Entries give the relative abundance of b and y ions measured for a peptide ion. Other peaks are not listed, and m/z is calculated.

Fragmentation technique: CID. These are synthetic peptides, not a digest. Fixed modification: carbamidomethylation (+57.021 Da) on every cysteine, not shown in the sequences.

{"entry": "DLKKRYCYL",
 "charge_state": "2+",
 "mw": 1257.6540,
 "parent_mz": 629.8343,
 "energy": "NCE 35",
 "peak_mz": [229.118,243.158,295.165,321.208,357.213,402.740,451.731,455.196,482.755,485.308,515.779,564.287,572.321,618.259,641.409,774.360,804.473,902.455,964.503,1030.550,1127.567],
 "h": [1.2,0.3,3.6,0.4,0.8,0.8,1.1,1.7,9.2,1.7,41.4,44.4,100.0,1.0,2.1,14.9,2.7,29.1,1.1,4.0,0.2],
 "ann": ["b2","b4++","y2","b5++","b3","b6++","y6++","y3","b7++","b4","y7++","b8++","y8++","y4","b5","y5","b6","y6","b7","y7","b8"]}

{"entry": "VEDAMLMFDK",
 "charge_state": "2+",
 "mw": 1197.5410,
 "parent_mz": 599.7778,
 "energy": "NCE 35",
 "peak_mz": [229.118,262.140,327.170,344.145,409.208,415.182,428.209,540.249,546.223,550.244,653.333,659.307,784.373,790.347,855.410,937.416,970.437,1052.443,1099.480],
 "h": [21.9,4.0,0.2,9.3,17.7,7.4,0.1,26.8,11.9,2.0,25.9,13.3,22.3,10.2,14.2,4.9,100.0,4.5,8.5],
 "ann": ["b2","y2","y5++","b3","y3","b4","y7++","y4","b5","y9++","y5","b6","y6","b7","y7","b8","y8","b9","y9"]}

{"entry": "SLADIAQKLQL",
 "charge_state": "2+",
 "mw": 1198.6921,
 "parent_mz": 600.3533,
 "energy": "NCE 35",
 "peak_mz": [201.123,260.160,272.160,315.203,350.721,373.245,387.187,414.235,464.777,470.777,500.271,500.295,501.340,534.806,571.309,629.398,699.367,700.435,813.519,827.462,928.546,940.546,999.583,1068.605],
 "h": [2.4,8.3,1.8,0.1,0.1,1.9,3.7,11.6,0.5,32.5,15.5,15.5,8.7,100.0,6.6,6.9,6.7,15.9,2.6,12.6,2.3,29.5,2.1,1.9],
 "ann": ["b2","y2","b3","y5++","y6++","y3","b4","b8++","y8++","b9++","b5","y9++","y4","b10++","b6","y5","b7","y6","y7","b8","y8","b9","y9","b10"]}

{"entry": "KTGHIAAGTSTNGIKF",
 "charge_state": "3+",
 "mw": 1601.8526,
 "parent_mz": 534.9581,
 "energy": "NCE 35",
 "peak_mz": [166.086,204.136,230.150,232.647,269.161,287.171,289.668,294.181,304.679,340.192,340.198,407.265,419.233,424.230,434.232,462.743,462.749,464.287,498.261,513.272,533.780,570.294,578.330,590.322,598.805,608.352,655.347,679.377,679.389,687.362,719.394,736.410,737.886,766.409,837.458,867.457,924.479,924.490,995.516,1025.537,1066.553,1179.637,1196.602,1309.686],
 "h": [29.2,0.9,2.0,1.7,6.9,1.6,4.3,20.7,22.2,24.2,24.2,15.6,19.4,16.4,10.9,27.1,27.1,12.8,22.4,61.1,0.7,8.2,30.5,10.3,13.9,14.2,74.9,20.4,20.4,4.7,100.0,11.0,84.4,13.9,3.9,6.3,12.5,12.5,7.5,0.2,3.5,0.8,0.4,1.2],
 "ann": ["y1","y3++","b2","y4++","b5++","b3","y5++","y2","b6++","y6++","b7++","y3","b9++","b4","y8++","y9++","b10++","y4","y10++","b11++","y11++","b12++","y5","y12++","b13++","b6","b14++","y6","b7","y14++","b15++","b8","y15++","y7","b9","y8","y9","b10","y10","b11","y11","y12","b13","b14"]}

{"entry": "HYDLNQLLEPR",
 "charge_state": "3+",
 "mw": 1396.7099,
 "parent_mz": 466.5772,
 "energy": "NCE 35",
 "peak_mz": [136.589,175.119,201.111,257.653,265.124,272.172,301.130,314.195,322.145,378.224,386.175,401.214,416.156,435.246,442.717,491.788,499.259,514.298,529.241,549.301,563.780,612.306,627.382,643.283,755.441,771.342,869.484,884.426,982.568,997.510,1126.553],
 "h": [0.1,0.4,0.1,5.9,0.5,12.2,0.2,5.3,5.8,7.0,41.4,31.9,1.9,6.6,64.8,1.7,21.8,100.0,6.7,0.3,7.4,0.3,19.8,7.2,1.9,35.7,0.2,7.3,0.1,0.2,0.1],
 "ann": ["y2++","y1","y3++","y4++","b4++","y2","b2","y5++","b5++","y6++","b6++","y3","b3","y7++","b7++","y8++","b8++","y4","b4","y9++","b9++","b10++","y5","b5","y6","b6","y7","b7","y8","b8","b9"]}

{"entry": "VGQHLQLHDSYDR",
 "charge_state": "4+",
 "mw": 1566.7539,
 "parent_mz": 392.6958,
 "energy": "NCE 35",
 "peak_mz": [157.097,175.119,211.611,227.108,268.153,270.624,285.156,290.146,305.172,328.138,332.182,343.514,372.525,382.856,396.667,422.215,426.879,428.542,453.209,457.254,465.221,471.229,490.236,514.767,517.239,535.299,540.241,558.283,573.781,639.815,642.310,655.268,663.357,697.328,776.441,792.327,905.411,1033.470],
 "h": [1.0,1.1,0.3,0.1,0.2,0.1,0.1,0.5,1.1,0.8,0.1,2.7,2.5,2.2,0.2,0.7,0.1,4.3,2.8,1.3,0.1,3.5,100.0,0.3,1.1,0.1,1.4,0.3,2.8,0.1,3.6,1.1,0.1,0.1,0.2,0.1,0.1,0.1],
 "ann": ["b2","y1","b4++","y3++","b5++","y4++","b3","y2","b8+++","y5++","b6++","b9+++","b10+++","y9+++","y6++","b4","b11+++","y10+++","y3","b8++","b12+++","y11+++","y12+++","b9++","y8++","b5","y4","b10++","y9++","b11++","y10++","y5","b6","b12++","b7","y6","y7","y8"]}